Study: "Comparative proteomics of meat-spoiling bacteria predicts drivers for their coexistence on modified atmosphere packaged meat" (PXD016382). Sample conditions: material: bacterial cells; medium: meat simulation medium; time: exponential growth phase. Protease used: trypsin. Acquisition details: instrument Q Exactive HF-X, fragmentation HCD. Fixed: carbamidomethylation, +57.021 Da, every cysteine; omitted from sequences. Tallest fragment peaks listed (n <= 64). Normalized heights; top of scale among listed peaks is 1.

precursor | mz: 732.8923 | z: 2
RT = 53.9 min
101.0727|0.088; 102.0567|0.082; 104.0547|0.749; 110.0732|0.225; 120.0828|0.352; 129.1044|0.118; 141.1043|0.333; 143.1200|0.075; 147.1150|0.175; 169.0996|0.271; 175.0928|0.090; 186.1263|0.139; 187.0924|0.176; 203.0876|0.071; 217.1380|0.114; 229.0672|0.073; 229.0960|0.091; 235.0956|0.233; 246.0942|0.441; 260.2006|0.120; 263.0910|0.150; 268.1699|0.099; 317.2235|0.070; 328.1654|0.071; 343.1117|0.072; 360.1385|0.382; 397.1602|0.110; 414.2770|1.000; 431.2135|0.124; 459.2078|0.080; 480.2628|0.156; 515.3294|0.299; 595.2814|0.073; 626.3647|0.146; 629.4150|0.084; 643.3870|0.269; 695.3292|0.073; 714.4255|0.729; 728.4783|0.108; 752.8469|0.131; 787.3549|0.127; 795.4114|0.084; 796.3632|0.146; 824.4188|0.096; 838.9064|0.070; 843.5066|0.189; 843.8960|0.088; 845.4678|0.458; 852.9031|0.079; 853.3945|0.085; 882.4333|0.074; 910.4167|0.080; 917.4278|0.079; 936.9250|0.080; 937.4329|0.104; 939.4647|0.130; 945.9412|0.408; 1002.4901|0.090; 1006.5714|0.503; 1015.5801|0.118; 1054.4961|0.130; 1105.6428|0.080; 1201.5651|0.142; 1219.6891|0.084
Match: MNNVYDVQQLLK
Est. probability: 0.99
Mods: none
Matched intensity: 29%
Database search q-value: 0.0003
Source protein: DUF910 domain-containing protein (yqgQ, A0A1D2KQ53)
Protein's organism: Brochothrix thermosphacta
Stretches of unproven order: M1-N2, V7-L10
Ions assigned: Imm-Q 101.0727, Imm-M 104.0547, y1-H2O 129.1044, y1 147.1150, b2-NH3 229.0672, b2 246.0942, y2 260.2006, internal NNV 328.1654, b3-NH3 343.1117, b3 360.1385, a4 431.2135, b4 459.2078, y6 728.4783, y7 843.5066, y8 1006.5714, y9 1105.6428, y10 1219.6891
Likely interfering peptide: MMFDGSSIDGFTR, charge 2, m/z 732.33; its peaks: b2 263.0910, y4 480.2628, y7 795.4114, y9 939.4647, y10 1054.4961, y11 1201.5651